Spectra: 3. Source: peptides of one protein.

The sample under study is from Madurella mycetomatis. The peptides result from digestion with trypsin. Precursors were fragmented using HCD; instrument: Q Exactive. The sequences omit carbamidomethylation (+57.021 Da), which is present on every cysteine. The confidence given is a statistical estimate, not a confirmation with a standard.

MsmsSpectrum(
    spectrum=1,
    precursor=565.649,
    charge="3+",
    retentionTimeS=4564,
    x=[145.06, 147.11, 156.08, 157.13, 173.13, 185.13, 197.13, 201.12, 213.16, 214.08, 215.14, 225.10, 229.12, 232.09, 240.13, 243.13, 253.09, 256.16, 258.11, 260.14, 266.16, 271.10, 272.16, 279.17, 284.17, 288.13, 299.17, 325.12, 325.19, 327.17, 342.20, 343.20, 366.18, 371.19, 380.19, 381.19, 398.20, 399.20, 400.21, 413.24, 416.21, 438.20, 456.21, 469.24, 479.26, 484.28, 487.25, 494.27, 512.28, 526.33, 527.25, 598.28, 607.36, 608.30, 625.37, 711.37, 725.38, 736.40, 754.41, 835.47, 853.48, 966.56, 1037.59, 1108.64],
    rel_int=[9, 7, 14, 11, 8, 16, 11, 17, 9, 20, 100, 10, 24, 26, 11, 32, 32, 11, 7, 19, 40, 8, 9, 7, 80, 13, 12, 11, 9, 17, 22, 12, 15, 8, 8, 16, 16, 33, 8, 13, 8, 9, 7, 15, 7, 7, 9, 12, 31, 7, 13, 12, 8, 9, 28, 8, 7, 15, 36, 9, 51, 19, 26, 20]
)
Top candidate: LESGSLAAIVEIIDHK [99%]
Ions assigned: 145.06 SG internal | 147.11 y1 | 157.13 LA-CO internal | 173.13 SL-CO internal | 185.13 LA internal | 201.12 SL internal | 213.16 IV internal | 214.08 SGS-H2O internal | 215.14 a2 | 225.10 DH-CO internal | 229.12 VE internal | 232.09 SGS internal | 243.13 b2 | 253.09 DH internal | 256.16 LAA internal | 266.16 y2-H2O | 272.16 SLA internal | 284.17 y2 | 342.20 IVE internal | 343.20 SLAA internal | 366.18 IDH internal | 381.19 y3-H2O | 399.20 y3 | 413.24 AIVE internal | 456.21 b5-H2O | 479.26 IIDH internal | 494.27 y4-H2O | 512.28 y4 | 607.36 y5-H2O | 625.37 y5 | 711.37 b8-H2O | 736.40 y6-H2O | 754.41 y6 | 835.47 y7-H2O | 853.48 y7 | 966.56 y8 | 1037.59 y9 | 1108.64 y10

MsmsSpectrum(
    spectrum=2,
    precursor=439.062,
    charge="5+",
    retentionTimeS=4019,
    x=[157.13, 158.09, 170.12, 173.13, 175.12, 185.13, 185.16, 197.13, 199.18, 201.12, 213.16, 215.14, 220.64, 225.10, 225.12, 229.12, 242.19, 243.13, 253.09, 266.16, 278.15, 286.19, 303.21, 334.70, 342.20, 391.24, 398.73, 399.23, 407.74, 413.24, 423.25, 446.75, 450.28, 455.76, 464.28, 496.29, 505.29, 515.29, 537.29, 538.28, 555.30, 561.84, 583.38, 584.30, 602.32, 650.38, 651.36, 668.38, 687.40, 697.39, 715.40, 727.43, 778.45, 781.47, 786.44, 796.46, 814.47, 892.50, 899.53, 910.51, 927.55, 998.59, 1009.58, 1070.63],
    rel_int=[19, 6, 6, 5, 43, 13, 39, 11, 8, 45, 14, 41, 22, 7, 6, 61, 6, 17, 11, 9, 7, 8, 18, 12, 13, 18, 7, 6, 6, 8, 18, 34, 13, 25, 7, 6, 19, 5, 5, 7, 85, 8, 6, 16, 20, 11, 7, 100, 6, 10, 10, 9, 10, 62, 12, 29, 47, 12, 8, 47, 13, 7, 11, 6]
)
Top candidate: VLKLESGSLAAIVEIIDHKR [99%]
Ions assigned: 157.13 LA-CO internal | 158.09 y1-NH3 | 173.13 SL-CO internal | 175.12 y1 | 185.13 LA internal | 185.16 a2 | 201.12 SL internal | 213.16 b2 | 215.14 LE-CO internal | 220.64 y3 2+ | 225.10 DH-CO internal | 225.12 LE-H2O internal | 229.12 VE internal | 242.19 LK internal | 243.13 LE internal | 253.09 DH internal | 266.16 HK internal | 278.15 y4 2+ | 286.19 y2-NH3 | 303.21 y2 | 334.70 y5 2+ | 342.20 IVE internal | 391.24 y6 2+ | 398.73 b8-H2O 2+ | 399.23 b8-NH3 2+ | 407.74 b8 2+ | 413.24 AIVE internal | 423.25 y3-NH3 | 446.75 y7-H2O 2+ | 455.76 y7 2+ | 464.28 b9 2+ | 496.29 y8-H2O 2+ | 505.29 y8 2+ | 537.29 y4-H2O | 538.28 y4-NH3 | 555.30 y4 | 561.84 y9 2+ | 583.38 b5 | 650.38 y5-H2O | 651.36 y5-NH3 | 668.38 y5 | 697.39 b14-NH3 2+ | 727.43 b7 | 781.47 y6 | 796.46 b8-H2O | 814.47 b8 | 892.50 y7-H2O | 910.51 y7 | 927.55 b9 | 998.59 b10 | 1009.58 y8

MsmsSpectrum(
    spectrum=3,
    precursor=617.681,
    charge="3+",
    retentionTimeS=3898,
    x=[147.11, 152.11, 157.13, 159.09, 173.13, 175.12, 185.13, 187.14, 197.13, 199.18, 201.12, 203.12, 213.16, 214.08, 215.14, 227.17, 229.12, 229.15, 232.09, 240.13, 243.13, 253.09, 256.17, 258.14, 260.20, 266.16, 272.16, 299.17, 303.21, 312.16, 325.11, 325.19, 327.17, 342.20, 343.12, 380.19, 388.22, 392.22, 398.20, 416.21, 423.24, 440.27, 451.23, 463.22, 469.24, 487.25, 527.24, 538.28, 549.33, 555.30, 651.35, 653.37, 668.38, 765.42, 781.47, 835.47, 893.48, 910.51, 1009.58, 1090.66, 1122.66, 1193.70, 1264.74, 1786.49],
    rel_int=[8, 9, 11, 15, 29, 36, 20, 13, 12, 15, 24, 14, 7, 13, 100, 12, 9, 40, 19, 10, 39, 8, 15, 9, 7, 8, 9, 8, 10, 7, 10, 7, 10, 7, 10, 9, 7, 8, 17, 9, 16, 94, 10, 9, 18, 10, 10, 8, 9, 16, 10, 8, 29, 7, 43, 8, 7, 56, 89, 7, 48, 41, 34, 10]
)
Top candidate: LESGSLAAIVEIIDHKR [99%]
Ions assigned: 157.13 LA-CO internal | 173.13 SL-CO internal | 175.12 y1 | 185.13 LA internal | 199.18 II-CO internal | 201.12 SL internal | 213.16 IV internal | 214.08 SGS-H2O internal | 215.14 a2 | 227.17 II internal | 229.12 VE internal | 232.09 SGS internal | 240.13 GSL-H2O internal | 243.13 b2 | 253.09 DH internal | 256.17 LAA internal | 258.14 GSL internal | 266.16 HK internal | 272.16 SLA internal | 303.21 y2 | 312.16 b3-H2O | 342.20 IVE internal | 423.24 y3-NH3 | 440.27 y3 | 555.30 y4 | 651.35 y5-NH3 | 668.38 y5 | 781.47 y6 | 893.48 y7-NH3 | 910.51 y7 | 1009.58 y8 | 1122.66 y9 | 1193.70 y10 | 1264.74 y11

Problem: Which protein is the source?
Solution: Large ribosomal subunit protein eL14 domain-containing protein (MMYC01_209028, A0A175VSM5).

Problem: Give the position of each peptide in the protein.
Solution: VLKLESGSLAAIVEIIDHKR (19-38), LESGSLAAIVEIIDHK (22-37), LESGSLAAIVEIIDHKR (22-38).

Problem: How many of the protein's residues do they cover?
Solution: Coverage 14% (20/142 residues).